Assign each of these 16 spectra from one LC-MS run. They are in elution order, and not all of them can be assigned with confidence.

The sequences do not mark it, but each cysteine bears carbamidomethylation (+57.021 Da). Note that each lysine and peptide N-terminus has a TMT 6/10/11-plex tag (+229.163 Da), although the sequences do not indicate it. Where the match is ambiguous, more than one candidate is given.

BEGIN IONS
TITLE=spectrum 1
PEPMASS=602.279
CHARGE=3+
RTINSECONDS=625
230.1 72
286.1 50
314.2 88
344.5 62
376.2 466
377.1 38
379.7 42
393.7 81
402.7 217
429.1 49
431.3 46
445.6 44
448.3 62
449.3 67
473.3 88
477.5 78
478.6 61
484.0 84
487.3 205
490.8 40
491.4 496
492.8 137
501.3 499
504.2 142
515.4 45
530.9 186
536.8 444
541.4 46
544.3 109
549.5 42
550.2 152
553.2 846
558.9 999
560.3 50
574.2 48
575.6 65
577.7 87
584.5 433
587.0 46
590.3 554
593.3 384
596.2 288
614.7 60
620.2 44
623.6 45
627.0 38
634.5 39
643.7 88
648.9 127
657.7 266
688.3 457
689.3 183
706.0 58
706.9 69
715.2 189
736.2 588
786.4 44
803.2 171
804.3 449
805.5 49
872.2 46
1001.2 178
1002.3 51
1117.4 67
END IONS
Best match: no confident match

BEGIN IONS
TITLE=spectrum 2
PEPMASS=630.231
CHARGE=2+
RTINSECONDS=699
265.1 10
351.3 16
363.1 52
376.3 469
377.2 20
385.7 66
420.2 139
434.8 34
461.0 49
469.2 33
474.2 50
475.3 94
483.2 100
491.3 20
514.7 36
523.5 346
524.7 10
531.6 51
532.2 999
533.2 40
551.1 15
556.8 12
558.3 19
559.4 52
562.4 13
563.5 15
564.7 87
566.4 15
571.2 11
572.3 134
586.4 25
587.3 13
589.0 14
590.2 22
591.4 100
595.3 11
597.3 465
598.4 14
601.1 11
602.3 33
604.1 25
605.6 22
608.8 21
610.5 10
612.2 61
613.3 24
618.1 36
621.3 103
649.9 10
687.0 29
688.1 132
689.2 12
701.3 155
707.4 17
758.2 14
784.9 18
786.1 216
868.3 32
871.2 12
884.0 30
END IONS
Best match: unassigned

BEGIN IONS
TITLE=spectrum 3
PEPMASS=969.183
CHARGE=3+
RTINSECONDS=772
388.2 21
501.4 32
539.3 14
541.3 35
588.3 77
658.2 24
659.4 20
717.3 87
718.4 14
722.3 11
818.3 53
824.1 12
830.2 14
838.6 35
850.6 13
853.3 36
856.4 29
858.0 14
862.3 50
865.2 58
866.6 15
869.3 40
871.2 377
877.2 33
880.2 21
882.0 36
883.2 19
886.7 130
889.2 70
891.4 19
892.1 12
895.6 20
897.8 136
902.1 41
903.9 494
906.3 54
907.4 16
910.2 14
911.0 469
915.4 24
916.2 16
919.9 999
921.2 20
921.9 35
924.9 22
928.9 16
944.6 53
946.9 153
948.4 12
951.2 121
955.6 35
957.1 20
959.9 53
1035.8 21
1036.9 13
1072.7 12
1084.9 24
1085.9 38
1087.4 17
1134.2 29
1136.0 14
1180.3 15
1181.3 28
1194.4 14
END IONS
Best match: no confident match

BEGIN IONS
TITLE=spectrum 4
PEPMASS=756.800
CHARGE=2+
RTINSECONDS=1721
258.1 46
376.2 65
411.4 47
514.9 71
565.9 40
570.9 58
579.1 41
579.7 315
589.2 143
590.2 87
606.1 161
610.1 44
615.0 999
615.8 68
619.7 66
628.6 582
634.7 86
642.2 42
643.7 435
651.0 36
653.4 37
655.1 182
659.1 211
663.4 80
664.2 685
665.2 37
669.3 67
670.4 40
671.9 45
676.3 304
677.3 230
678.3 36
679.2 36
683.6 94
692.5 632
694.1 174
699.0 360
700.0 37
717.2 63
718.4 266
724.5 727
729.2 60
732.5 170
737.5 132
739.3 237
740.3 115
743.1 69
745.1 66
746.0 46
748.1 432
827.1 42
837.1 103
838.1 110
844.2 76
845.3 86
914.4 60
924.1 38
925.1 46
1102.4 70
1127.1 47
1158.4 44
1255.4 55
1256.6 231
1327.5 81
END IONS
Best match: not identified

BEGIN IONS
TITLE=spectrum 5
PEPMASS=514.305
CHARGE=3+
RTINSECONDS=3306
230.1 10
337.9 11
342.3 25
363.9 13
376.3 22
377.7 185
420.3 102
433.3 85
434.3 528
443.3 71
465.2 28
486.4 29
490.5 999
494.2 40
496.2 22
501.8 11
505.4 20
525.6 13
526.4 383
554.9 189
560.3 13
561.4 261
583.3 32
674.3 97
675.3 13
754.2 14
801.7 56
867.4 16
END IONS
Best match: MGHAGAIIAGGK
Certainty: almost certain, 99%
Backbone bonds with an ion: 8 of 11 | From protein: Succinate--CoA ligase [ADP/GDP-forming] subunit alpha, mitochondrial (SUCLG1, P53597) | Taxon: Homo sapiens
Explained peaks: b_5 2+ 342.3 | y_1 376.3 | b_6 2+ 377.7 | y_2 433.3 | b_7 2+ 434.3 | b_8 2+ or y_3 490.5 | y_9 2+ 494.2 | b_9 2+ 526.4 | b_10 2+ 554.9 | y_4 561.4 | b_11 2+ 583.3 | y_5 674.3 | y_5 M+1 675.3 | b_6 754.2 | b_7 867.4

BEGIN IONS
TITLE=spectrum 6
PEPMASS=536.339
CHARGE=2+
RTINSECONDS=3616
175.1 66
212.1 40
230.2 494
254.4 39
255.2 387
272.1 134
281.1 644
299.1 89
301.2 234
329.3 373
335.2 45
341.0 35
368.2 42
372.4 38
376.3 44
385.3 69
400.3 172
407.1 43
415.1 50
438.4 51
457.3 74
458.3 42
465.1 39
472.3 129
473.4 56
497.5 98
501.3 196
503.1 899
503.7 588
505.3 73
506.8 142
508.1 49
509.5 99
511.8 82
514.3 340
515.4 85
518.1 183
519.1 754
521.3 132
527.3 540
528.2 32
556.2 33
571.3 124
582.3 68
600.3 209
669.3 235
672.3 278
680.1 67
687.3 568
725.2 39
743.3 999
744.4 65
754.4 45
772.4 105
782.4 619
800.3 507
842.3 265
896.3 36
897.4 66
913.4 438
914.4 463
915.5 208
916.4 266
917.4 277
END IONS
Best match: VATVSLPR
Certainty: almost certain, 99%
Backbone bonds with an ion: 7 of 7 | From protein: Trypsin (P00761) | Taxon: Sus scrofa
Explained peaks: y_1 175.1 | y_2 272.1 | a_1 301.2 | b_1 329.3 | y_3-NH3 368.2 | y_3 385.3 | b_2 400.3 | y_4 472.3 | b_3 501.3 | parent-H2O 2+ 527.3 | y_5 571.3 | b_4-H2O 582.3 | b_4 600.3 | b_5-H2O 669.3 | y_6 672.3 | b_5 687.3 | y_7-H2O 725.2 | y_7 743.3 | y_7 M+1 744.4 | a_6 772.4 | b_6-H2O 782.4 | b_6 800.3 | b_7 897.4

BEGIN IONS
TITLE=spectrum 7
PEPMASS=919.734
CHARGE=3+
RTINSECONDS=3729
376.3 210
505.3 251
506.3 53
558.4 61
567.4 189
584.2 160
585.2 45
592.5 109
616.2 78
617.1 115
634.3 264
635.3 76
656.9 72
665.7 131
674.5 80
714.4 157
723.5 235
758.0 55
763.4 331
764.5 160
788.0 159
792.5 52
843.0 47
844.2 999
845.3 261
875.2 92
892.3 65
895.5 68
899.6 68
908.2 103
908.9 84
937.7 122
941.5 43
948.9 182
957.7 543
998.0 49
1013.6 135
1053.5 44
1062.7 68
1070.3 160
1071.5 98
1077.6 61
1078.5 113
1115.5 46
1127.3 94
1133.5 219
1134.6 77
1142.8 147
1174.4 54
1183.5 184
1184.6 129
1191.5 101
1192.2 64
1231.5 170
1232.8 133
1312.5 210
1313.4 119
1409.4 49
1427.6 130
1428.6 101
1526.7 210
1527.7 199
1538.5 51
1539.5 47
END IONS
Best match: unknown

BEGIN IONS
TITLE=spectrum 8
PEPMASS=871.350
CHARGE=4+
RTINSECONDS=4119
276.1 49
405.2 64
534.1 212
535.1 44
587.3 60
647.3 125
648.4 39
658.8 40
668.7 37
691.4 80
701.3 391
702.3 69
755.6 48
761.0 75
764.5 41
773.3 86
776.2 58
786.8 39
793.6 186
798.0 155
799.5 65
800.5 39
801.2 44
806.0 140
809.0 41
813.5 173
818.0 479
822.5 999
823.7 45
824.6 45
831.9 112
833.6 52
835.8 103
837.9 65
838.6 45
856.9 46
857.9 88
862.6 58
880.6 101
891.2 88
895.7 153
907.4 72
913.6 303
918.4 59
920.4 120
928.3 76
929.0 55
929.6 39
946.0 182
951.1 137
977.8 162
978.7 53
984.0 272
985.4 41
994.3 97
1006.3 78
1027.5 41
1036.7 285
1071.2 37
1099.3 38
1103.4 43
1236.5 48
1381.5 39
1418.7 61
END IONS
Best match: unidentified

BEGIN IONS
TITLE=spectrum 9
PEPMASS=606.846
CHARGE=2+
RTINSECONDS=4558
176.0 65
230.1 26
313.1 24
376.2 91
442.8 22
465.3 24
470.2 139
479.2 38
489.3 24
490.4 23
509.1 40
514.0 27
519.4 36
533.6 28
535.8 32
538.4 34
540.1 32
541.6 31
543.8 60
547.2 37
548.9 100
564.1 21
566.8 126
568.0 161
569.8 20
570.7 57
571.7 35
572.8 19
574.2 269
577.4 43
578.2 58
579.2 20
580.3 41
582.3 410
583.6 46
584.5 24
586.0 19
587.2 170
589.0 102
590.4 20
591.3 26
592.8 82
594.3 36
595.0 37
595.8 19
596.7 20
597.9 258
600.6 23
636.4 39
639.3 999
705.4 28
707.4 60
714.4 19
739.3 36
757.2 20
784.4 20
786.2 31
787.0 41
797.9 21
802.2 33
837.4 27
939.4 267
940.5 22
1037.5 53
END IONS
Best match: no reliable match

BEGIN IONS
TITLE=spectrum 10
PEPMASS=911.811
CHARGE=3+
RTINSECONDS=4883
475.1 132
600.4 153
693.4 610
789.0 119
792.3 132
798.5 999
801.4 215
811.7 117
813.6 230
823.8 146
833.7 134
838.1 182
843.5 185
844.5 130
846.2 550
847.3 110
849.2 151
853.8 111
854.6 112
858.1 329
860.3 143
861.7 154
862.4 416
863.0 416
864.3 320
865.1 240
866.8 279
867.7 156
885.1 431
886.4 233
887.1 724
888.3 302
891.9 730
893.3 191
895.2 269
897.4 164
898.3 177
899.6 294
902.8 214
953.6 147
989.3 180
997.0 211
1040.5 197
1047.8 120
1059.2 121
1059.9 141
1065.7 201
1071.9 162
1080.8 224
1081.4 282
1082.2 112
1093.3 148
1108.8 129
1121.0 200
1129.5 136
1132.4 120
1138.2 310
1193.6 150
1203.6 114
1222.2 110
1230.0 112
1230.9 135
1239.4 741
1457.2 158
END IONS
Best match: MNPASGALS[Phospho]PLPRPNGTANTTK
Certainty: less likely, 35%
Also possible: MNPAS[Phospho]GALSPLPRPNGTANTTK, less likely, 20%
The doubt is over which residue is modified.
Explained peaks (top candidate): b_2 475.1 | y_11 2+ 693.4 | b_13-H2O 2+ 792.3 | y_13 2+ 798.5 | b_13 2+ 801.4 | b_7 858.1 | y_18-H3PO4 2+ 997.0 | b_9-H3PO4 1040.5 | y_19 2+ 1081.4 | y_9 1132.4 | b_9 1138.2

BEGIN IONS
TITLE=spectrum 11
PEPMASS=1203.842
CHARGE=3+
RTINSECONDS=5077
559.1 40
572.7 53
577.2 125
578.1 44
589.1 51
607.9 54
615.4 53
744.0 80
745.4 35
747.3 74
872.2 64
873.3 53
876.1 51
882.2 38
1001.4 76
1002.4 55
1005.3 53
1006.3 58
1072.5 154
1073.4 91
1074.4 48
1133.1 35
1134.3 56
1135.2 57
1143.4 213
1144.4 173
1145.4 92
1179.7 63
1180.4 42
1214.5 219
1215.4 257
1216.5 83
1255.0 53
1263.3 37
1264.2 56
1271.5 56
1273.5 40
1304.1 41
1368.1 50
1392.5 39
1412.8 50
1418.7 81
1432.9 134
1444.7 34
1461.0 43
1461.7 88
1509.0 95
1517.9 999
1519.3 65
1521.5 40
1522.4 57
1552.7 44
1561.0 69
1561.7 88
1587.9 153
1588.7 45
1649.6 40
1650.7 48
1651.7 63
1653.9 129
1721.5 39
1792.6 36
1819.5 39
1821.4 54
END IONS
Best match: unassigned

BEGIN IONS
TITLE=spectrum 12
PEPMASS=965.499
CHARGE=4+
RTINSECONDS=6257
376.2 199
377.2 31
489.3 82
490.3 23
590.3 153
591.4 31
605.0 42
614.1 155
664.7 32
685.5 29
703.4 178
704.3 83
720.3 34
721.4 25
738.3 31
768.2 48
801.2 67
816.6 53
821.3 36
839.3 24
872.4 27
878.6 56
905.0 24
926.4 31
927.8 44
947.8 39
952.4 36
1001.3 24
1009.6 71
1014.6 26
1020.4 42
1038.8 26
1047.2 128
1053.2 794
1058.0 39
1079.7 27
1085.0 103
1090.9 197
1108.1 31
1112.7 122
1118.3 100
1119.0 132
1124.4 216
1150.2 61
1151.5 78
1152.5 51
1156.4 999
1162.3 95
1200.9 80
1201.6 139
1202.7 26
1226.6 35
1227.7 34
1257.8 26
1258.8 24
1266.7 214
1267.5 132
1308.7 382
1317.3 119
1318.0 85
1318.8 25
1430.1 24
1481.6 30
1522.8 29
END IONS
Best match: DQATENTS[Phospho]PLNTPHTSANLVMTPQGQLLTLK
Certainty: about even, 45%
Also possible: DQATENTSPLNT[Phospho]PHTSANLVMTPQGQLLTLK, less likely, 20%; DQATENTSPLNTPHTS[Phospho]ANLVMTPQGQLLTLK, less likely, 10%; DQAT[Phospho]ENTSPLNTPHTSANLVMTPQGQLLTLK, less likely, 5%
The doubt is over which residue is modified.
Explained peaks (top candidate): y_1 376.2 | y_1 M+1 377.2 | y_2 489.3 | y_2 M+1 490.3 | y_3 590.3 | y_3 M+1 591.4 | y_9 2+ 614.1 | y_4 703.4 | y_4 M+1 704.3 | y_5 816.6 | y_18 2+ 1090.9 | b_19 2+ 1151.5 | b_8 1156.4 | b_20 2+ 1200.9 | y_9 1226.6 | y_9 M+1 1227.7 | b_21 2+ 1266.7 | b_22 2+ 1317.3

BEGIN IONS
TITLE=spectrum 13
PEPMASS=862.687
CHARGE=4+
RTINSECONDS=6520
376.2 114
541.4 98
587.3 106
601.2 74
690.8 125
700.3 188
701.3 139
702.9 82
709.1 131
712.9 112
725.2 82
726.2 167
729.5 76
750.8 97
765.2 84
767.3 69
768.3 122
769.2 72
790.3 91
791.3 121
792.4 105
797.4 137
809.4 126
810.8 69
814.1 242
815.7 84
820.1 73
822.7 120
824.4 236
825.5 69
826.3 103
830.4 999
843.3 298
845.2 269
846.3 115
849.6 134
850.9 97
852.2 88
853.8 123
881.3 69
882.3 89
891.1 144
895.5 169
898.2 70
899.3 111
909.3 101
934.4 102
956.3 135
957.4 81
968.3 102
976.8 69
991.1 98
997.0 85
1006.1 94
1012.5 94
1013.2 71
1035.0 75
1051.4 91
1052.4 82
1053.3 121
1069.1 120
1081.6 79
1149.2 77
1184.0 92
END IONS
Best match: no reliable match

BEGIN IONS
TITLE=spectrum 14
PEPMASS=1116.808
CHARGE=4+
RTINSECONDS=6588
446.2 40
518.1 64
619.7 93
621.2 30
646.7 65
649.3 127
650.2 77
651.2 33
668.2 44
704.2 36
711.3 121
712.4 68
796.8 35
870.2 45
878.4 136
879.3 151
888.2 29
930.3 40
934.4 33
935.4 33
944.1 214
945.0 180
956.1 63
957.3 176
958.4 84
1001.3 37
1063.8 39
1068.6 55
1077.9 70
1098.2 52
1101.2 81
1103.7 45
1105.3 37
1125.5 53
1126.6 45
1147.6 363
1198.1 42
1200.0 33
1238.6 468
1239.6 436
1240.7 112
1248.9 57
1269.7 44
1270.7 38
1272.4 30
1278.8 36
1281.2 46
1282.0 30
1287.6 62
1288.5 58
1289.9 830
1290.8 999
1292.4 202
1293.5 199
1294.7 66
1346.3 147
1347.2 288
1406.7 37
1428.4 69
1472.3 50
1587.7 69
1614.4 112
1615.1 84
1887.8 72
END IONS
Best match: no peptide assigned

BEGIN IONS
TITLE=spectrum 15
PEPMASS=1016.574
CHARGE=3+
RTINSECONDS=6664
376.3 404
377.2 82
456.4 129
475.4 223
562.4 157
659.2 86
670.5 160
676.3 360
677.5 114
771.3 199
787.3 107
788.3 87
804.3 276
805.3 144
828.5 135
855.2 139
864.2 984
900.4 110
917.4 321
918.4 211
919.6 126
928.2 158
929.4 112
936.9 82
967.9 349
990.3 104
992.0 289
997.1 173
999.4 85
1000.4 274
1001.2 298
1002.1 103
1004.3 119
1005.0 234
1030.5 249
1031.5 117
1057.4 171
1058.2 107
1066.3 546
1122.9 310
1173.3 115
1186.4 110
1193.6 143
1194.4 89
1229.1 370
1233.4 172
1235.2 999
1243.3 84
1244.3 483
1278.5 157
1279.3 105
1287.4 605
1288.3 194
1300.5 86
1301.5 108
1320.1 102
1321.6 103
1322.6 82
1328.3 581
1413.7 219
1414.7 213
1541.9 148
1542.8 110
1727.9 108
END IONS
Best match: IITITGTQDQIQNAQYLLQNSVK
Certainty: almost certain, 99%
Backbone bonds with an ion: 15 of 22 | From protein: Heterogeneous nuclear ribonucleoprotein K (HNRNPK, P61978) | Taxon: Homo sapiens
Explained peaks: y_1 376.3 | y_1 M+1 377.2 | b_2 456.4 | y_2 475.4 | y_3 562.4 | y_4-NH3 659.2 | b_4 670.5 | y_4 676.3 | y_4 M+1 677.5 | b_5 or b_12 2+ 771.3 | y_5-NH3 787.3 | y_5 804.3 | y_5 M+1 805.3 | b_13 2+ or b_6 828.5 | b_14 2+ 864.2 | y_6-NH3 900.4 | y_6 917.4 | y_6 M+1 918.4 | b_15 2+ 928.2 | b_16-H2O 2+ 1000.4 | y_7 1030.5 | y_7 M+1 1031.5 | b_8 1057.4 | b_17 2+ 1066.3 | b_18 2+ 1122.9 | b_19 2+ 1186.4 | y_8 1193.6 | y_8 M+1 1194.4 | b_21 2+ 1287.4 | b_10 1300.5 | y_9 1321.6 | y_9 M+1 1322.6 | b_11 1413.7 | b_11 M+1 1414.7 | b_12 1541.9 | b_12 M+1 1542.8

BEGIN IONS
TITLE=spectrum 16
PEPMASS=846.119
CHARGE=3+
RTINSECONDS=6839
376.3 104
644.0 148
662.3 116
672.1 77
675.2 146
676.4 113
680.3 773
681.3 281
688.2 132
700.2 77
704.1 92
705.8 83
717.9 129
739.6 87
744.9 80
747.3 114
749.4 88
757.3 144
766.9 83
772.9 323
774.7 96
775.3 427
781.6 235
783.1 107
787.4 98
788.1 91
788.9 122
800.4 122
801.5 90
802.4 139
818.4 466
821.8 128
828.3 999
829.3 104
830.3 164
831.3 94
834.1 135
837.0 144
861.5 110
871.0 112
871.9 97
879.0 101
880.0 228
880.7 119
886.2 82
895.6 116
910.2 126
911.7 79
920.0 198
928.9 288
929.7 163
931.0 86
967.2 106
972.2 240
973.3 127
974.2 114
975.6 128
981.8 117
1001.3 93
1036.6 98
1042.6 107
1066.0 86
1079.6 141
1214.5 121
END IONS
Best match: MSVQPTVSLGGFEIT[Phospho]PPVVLR
Certainty: about even, 40%
Also possible: MSVQPTVS[Phospho]LGGFEITPPVVLR, less likely, 25%
The doubt is over which residue is modified.
Explained peaks (top candidate): b_11 2+ 644.0 | y_6-H2O 662.3 | b_4 675.2 | y_6 680.3 | y_6 M+1 681.3 | y_13 2+ 739.6 | b_13-H2O 2+ 772.9 | y_14 2+ 783.1 | y_7 861.5 | b_15-H3PO4 2+ 880.0 | b_15-H2O 2+ 920.0 | b_15 2+ or b_16-H3PO4 2+ 928.9 | b_7 972.2 | b_7 M+1 973.3

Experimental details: Organism of origin: Homo sapiens. The study examines how short (3 h) amino acid withdrawal remodels the phosphoproteome of cytosolic and nuclear fractions of HEK293T cells. Fractionated samples from fed and starved cells were combined by TMT labelling, enriched for phosphopeptides and split into high-pH fractions. The sample: strain: HEK293T; material: cells; extract: phosphopeptide enrichment (Fe-NTA); fraction: 1. Digestion enzyme: trypsin. Recorded with CID fragmentation (instrument: Orbitrap Fusion Lumos). Low-resolution MS/MS; allow 0.5 m/z on fragment masses.